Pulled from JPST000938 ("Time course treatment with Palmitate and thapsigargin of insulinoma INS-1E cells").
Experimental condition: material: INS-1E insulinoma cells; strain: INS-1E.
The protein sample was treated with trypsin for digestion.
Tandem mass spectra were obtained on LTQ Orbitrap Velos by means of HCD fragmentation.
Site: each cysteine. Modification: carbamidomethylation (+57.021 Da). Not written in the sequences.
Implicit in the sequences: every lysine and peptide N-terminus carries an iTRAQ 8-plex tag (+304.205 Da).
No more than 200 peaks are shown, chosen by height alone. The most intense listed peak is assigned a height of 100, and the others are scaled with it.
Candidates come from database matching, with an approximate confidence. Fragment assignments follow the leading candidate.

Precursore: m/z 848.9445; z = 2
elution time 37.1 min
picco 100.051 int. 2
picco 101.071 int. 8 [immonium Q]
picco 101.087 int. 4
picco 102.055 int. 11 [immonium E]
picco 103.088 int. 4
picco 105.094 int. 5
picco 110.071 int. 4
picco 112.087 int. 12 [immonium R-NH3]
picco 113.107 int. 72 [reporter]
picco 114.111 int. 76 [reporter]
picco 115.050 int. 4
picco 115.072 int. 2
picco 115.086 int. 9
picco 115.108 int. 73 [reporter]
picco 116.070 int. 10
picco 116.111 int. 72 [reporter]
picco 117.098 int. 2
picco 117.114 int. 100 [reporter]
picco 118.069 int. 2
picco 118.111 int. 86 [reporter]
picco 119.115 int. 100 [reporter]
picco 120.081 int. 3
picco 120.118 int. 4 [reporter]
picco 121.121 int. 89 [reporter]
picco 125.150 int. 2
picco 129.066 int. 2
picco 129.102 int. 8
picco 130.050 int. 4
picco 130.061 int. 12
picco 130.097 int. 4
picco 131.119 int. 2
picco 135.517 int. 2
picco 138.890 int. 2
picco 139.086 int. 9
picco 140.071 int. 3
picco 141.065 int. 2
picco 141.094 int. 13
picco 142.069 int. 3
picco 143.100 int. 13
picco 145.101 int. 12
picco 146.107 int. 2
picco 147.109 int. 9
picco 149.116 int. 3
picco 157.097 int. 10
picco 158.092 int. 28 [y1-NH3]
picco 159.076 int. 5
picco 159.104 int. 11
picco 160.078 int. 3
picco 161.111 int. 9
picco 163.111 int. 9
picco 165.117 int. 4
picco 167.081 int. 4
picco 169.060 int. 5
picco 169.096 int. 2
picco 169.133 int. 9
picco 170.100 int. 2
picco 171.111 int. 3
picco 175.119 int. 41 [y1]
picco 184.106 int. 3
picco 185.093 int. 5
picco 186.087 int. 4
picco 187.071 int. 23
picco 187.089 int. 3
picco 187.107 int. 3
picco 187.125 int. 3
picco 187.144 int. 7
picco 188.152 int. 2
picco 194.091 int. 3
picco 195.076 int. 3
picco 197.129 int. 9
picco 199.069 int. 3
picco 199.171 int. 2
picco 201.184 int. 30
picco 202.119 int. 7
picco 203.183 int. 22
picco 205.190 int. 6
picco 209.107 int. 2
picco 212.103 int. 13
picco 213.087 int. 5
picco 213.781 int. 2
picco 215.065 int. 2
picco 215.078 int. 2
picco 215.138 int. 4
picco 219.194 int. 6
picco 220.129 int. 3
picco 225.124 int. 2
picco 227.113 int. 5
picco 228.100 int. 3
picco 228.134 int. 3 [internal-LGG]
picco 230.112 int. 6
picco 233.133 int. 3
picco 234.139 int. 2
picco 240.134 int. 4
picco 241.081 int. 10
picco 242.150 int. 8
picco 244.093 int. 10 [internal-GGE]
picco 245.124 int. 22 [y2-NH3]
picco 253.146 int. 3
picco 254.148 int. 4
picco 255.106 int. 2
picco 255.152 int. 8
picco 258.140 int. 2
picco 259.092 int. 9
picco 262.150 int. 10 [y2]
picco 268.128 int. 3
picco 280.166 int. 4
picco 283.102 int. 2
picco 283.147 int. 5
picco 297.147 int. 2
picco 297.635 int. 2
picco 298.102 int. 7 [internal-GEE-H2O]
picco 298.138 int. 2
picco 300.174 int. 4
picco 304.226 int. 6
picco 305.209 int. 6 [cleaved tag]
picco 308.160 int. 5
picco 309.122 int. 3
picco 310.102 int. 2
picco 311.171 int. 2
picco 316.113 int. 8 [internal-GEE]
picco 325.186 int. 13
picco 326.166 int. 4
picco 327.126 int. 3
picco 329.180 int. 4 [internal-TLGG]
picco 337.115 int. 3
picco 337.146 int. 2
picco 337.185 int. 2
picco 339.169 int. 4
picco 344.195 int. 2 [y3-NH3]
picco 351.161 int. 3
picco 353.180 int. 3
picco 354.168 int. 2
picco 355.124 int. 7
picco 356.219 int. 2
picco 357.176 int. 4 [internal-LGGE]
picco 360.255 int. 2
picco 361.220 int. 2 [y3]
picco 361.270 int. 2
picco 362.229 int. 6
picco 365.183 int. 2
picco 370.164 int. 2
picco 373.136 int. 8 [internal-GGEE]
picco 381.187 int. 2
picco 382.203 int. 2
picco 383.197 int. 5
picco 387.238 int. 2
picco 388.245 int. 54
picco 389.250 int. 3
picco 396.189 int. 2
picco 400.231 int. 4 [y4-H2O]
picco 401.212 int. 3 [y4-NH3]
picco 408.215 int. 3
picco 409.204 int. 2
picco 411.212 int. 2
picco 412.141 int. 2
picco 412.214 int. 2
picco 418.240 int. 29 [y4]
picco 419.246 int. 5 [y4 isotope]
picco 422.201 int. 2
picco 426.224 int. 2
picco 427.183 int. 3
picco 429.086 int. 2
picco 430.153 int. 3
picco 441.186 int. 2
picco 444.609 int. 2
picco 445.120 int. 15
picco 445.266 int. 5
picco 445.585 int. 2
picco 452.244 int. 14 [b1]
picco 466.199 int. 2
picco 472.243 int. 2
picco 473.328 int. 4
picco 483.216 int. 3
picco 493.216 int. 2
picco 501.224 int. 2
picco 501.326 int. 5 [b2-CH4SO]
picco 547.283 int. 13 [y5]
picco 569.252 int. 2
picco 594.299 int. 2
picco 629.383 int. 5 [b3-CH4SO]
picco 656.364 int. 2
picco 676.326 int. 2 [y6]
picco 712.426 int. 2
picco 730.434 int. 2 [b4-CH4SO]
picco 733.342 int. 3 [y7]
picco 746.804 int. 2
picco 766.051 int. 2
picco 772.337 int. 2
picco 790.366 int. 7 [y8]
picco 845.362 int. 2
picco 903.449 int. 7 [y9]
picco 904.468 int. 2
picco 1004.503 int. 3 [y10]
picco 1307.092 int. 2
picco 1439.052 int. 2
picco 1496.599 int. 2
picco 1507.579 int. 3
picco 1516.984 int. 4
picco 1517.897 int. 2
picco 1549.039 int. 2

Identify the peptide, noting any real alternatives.
  M[Oxidation]LQTLGGEEGVSR, 99%

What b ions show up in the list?
b1.

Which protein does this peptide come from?
General transcription factor 3C polypeptide 5 (Gtf3c5, A1L1K6, Rattus norvegicus), residues 39 to 51.

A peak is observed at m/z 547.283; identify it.
The ion observed at m/z 547.283 is y5. It represents the last 5 residues (EGVSR), charge 1+.